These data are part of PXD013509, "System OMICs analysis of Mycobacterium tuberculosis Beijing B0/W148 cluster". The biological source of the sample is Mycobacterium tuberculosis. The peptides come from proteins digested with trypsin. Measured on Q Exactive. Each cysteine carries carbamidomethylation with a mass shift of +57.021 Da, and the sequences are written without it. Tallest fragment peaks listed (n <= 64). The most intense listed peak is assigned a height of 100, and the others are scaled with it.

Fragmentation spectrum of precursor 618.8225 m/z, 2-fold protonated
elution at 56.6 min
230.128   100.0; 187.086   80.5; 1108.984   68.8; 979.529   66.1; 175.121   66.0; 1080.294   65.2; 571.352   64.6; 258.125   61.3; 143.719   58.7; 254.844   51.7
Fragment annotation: 175.121 [y1 +R]; 571.352 [y5]; 979.529 [y9]; 258.125 [b2 +AW]; 230.128 [a2]
Rank 1: AWSSYAPTVVR - 90%
Chemical formula: C57H85N15O16
Theoretical neutral mass: 1235.6299 Da
Mass error: +0.5 ppm